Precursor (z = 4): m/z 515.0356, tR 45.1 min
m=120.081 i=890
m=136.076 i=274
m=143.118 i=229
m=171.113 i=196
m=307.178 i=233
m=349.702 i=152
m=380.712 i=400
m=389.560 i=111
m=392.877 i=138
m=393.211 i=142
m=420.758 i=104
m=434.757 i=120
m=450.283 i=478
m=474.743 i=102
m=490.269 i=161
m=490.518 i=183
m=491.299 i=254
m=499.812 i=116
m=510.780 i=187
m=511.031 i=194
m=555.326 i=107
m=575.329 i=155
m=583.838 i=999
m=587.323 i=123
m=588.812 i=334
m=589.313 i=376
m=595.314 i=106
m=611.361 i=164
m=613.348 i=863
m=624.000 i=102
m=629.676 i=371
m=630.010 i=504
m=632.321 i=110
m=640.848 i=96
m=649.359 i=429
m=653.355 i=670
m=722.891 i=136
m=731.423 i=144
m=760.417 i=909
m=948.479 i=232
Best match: VAQKRDAVLQGMFYFRK 0.99
PTMs: none
Molecular formula: C94H149N27O23S
Monoisotopic mass: 2056.1040 Da
Mass error: +4.5 ppm
Explained intensity: 84%
Bond coverage: 10 of 16
Protein: Glutamate--cysteine ligase catalytic subunit (GCLC, P48506)
Species: Homo sapiens
Order not shown by the fragments: Q3-D6, A7-V8, F15-K17
Annotation:
immonium F 120.081
immonium Y 136.076
a2 143.118
b2 171.113
y4++ 307.178
b6++ 349.702
y5++ 380.712
b11+++ 389.560
b8++ 434.757
y3 450.283
y7++ 474.743
y16++++ 490.269
y16++++ isotope 490.518
b9++ 491.299
parent-NH3++++ 510.780
parent-NH3++++ isotope 511.031
b10++ 555.326
b11-NH3++ 575.329
b11++ 583.838
y9++ 595.314
y4 613.348
y15+++ 629.676
y15+++ isotope 630.010
b12-NH3++ 640.848
b12++ 649.359
y16+++ 653.355
b13++ 722.891
y5 760.417
y7 948.479

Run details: The sample was sourced from Homo sapiens. The protease here was trypsin. Method used for fragmentation: HCD.